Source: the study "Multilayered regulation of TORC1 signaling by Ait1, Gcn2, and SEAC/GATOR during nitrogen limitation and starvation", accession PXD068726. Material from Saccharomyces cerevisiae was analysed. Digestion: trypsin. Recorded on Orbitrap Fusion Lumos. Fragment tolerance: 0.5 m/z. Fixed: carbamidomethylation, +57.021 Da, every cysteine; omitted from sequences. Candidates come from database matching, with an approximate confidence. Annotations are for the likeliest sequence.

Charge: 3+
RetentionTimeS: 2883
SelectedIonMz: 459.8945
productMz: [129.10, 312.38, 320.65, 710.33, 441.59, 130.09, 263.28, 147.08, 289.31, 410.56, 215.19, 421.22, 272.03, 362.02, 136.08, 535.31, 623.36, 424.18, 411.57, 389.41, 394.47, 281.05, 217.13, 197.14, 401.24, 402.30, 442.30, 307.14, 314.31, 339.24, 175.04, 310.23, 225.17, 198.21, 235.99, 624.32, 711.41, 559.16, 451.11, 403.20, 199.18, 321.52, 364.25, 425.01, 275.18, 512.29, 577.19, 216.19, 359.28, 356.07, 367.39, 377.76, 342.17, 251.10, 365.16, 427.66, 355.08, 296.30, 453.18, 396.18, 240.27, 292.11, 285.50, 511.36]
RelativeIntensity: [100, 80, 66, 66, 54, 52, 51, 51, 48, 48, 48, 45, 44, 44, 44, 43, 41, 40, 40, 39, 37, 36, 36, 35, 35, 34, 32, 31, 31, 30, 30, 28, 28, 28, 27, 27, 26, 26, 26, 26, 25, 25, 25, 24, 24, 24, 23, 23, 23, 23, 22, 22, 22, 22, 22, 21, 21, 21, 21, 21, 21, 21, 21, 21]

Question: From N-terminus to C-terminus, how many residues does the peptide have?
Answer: Peptide length = 11 residues.

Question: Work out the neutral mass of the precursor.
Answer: The value is 1376.662 Da, the product of (m/z − 1.00728) and 3.

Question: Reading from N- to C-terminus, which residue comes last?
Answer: It is lysine (K).

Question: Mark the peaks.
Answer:
ion	m/z
y1	147.08
y2	310.23
y5	623.36
y5^2	312.38
y6	710.33
y2-H2O	292.11
y9-H3PO4^2	512.29
a3	396.18
y1-H2O or b2^2	129.10
y3 or b3	424.18
imm(Y)	136.08
y6 M+1	711.41

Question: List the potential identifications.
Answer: KKS[+79.9663]PFSAQNYK (high)

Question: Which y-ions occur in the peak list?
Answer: y1, y2, y5 and y6.

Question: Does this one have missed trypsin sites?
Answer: 2 in total, after K1 and K2.